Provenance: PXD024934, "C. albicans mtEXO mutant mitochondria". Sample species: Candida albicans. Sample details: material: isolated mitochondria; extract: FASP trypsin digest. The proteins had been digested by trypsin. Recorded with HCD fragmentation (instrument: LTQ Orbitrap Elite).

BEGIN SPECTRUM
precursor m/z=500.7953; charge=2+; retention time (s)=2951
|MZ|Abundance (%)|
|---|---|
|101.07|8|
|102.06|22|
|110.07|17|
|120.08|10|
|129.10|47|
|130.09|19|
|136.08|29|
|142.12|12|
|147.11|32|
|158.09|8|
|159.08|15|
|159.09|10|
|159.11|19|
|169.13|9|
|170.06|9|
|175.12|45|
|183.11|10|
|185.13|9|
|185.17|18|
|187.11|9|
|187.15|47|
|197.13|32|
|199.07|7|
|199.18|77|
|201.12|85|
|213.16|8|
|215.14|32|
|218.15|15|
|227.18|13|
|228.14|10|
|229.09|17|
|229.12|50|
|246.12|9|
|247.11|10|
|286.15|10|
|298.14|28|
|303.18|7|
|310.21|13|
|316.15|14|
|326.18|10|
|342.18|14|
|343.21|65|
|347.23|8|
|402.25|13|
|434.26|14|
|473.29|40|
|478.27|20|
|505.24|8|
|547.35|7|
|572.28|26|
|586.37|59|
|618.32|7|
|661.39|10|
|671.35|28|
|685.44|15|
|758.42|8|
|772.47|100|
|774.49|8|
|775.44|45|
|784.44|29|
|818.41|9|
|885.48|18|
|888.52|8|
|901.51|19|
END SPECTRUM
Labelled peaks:
175.12	y1
303.18	y2
402.25	y3
473.29	y4
586.37	y5
685.44	y6
772.47	y7
901.51	y8
229.12	b2
316.15	b3
158.09	y1-NH3
286.15	y2-NH3
298.14	b3-H2O
201.12	a2
101.07	immonium Q
102.06	immonium E
Proposed peptides:
1. VESVLAVQR (prob. 0.99)
Molecular formula: C43H77N13O14
Error: +4.7 ppm
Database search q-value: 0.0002
Organism: Candida albicans
Neutral mass: 999.576 Da
Order not shown by the fragments: none
Likely co-fragmented peptide: LINNLSTVK, 2+, precursor 501.31. Ions: y1 147.11, b2 227.18, y3 347.23, y4 434.26, y5 547.35, y6 661.39, y7 775.44, y8 888.52